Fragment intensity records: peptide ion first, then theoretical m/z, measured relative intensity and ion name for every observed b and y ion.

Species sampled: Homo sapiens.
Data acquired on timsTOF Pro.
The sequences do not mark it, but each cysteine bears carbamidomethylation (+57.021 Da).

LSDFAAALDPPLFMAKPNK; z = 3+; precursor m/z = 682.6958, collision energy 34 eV
261.156 706 y2
316.150 550 b3
358.208 550 y3
418.228 676 y7++
486.303 401 y4
523.297 718 y9++
534.256 544 b5
557.341 299 y5
571.823 885 y10++
605.293 377 b6
629.337 999 y11++
676.330 221 b7
688.381 455 y6
721.397 718 y13++
789.414 323 b8
792.434 718 y15++
835.449 485 y7
865.969 515 y16++
904.441 347 b9
948.534 126 y8
1045.586 401 y9
1142.639 562 y10
1257.666 419 y11

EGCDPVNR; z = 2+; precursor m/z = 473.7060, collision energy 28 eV
289.162 351 y2
347.102 220 b3
388.230 406 y3
485.283 999 y4
600.310 560 y5
760.341 151 y6
817.362 252 y7

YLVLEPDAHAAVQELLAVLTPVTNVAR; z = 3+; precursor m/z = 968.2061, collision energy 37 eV
277.155 999 b2
376.223 747 b3
618.350 216 b5
640.338 862 b12++
756.436 956 y7
768.888 848 b14++
825.430 72 b15++
857.484 568 y8
881.972 877 b16++
901.467 266 b8
917.491 633 b17++
967.025 604 b18++
970.568 978 y9
1023.567 683 b19++
1069.636 532 y10
1140.674 367 y11
1264.198 568 y24++

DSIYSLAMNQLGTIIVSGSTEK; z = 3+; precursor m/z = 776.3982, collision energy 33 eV
464.235 711 y4
521.257 863 y5
608.289 719 y6
679.330 999 b6
707.357 741 y7
750.367 969 b7
820.441 666 y8
881.407 333 b8
924.990 848 y18++
933.525 492 y9
1006.522 916 y19++
1034.573 477 y10
1091.594 197 y11
1123.509 68 b10
1204.678 424 y12
1332.737 68 y13
1394.662 340 b13

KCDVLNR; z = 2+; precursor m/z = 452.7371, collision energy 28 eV
289.162 469 y2
402.246 553 y3
404.160 676 b3
501.314 433 y4
616.312 305 b5
616.341 323 y5
776.372 999 y6

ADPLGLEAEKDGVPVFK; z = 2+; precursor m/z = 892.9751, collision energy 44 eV
294.181 521 y2
454.230 342 b5
490.302 396 y4
567.314 614 b6
646.392 494 y6
696.356 423 b7
761.419 407 y7
767.393 999 b8
889.514 586 y8
896.436 380 b9
1018.557 293 y9
1089.594 206 y10
1139.558 157 b11
1218.636 49 y11
1295.648 342 b13
1388.742 206 y13

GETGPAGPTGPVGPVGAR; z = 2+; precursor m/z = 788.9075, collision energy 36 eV
556.320 438 y6
570.252 532 b7
655.389 452 y7
667.305 999 b8
752.441 408 y8
768.352 182 b9
809.463 518 y9
1021.495 489 b12